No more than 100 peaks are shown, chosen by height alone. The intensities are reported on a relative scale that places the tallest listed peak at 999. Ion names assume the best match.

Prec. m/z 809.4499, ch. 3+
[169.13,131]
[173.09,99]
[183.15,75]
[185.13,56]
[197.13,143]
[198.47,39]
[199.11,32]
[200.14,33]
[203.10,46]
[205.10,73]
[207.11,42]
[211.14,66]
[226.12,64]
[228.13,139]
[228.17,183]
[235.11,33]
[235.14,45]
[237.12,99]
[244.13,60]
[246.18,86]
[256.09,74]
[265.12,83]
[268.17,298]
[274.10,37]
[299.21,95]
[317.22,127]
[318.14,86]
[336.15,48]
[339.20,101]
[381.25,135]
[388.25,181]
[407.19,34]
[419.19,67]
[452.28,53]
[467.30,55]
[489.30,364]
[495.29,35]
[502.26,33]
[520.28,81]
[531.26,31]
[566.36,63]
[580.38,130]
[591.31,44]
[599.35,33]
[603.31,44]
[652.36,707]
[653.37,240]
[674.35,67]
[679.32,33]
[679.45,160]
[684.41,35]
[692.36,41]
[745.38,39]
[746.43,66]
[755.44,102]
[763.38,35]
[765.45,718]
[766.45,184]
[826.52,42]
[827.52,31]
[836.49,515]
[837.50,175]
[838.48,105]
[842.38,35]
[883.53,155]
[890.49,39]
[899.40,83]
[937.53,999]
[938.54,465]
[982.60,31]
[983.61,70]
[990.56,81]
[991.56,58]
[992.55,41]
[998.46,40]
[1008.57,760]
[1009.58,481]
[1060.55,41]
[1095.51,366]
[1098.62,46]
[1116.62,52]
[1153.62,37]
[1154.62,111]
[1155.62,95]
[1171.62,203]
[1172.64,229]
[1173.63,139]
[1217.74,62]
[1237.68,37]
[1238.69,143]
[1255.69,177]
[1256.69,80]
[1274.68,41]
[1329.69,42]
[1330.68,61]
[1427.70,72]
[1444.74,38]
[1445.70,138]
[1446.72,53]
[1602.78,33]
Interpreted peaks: internal-PV-CO = 169.13, internal-AT = 173.09, internal-AL = 185.13, internal-PV = 197.13, internal-KA = 200.14, internal-FG = 205.10, internal-YA-CO = 207.11, b2-NH3 = 211.14, internal-ATA-H2O = 226.12, b2 = 228.17, internal-YA = 235.11, internal-TY-CO = 237.12, internal-ATA = 244.13, y2 = 246.18, internal-DGT-H2O = 256.09, internal-TY = 265.12, internal-APV = 268.17, internal-DGT = 274.10, b3 = 299.21, y3 = 317.22, internal-TYA-H2O = 318.14, internal-TYA = 336.15, internal-APVA = 339.20, internal-PVAL = 381.25, y4 = 388.25, internal-YATA = 407.19, internal-FGVD = 419.19, y5 = 489.30, b6 = 566.36, y6 = 652.36, y6 iso1 = 653.37, b7 = 679.45, y7 = 765.45, y7 iso1 = 766.45, b8 = 826.52, b8 iso1 = 827.52, y8 = 836.49, b9 = 883.53, y9 = 937.53, y9 iso1 = 938.54, b10 = 982.60, y10-H2O = 990.56, y10-H2O iso1 = 991.56, y10 = 1008.57, y10 iso1 = 1009.58, y11-H2O = 1153.62, y11 = 1171.62, b13-H2O = 1237.68, b13-NH3 = 1238.69, b13 = 1255.69, b13 iso1 = 1256.69, y13 = 1329.69, y14-NH3 = 1427.70, y14 = 1444.74
Top hit: VKAPVALFGVDGTYATALYTAAVK
Assignment confidence: 99%
Formula: C114H180N26O32
Monoisotopic mass: 2425.3257 Da
Precursor error: +0.9 ppm
Explained intensity: 74%
Cleavages seen: 18 of 23
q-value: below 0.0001
Protein: ATP synthase subunit 5, mitochondrial (SMACR_02347, A0A8S8ZVN6)
Protein positions: 30-53
Taxon: Sordaria macrospora
Observed mass: 2425.328 Da
Likely also present: MASVAAAAGYSVAALPVGYADFNGR (3+, m/z 810.40): b6 = 531.26, y7 = 842.38, y8 = 899.40, y9 = 998.46, y10 = 1095.51

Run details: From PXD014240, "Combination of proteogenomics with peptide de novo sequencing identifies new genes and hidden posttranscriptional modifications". The sample was taken from Sordaria macrospora. Experimental condition: strain: R19027 (wild type); genotype: wild type; genome: PRJNA391581; material: mycelium; time: 7 days; medium: BMM liquid medium; method: trypsin digestion, pH 8. Proteins were subjected to digestion with trypsin.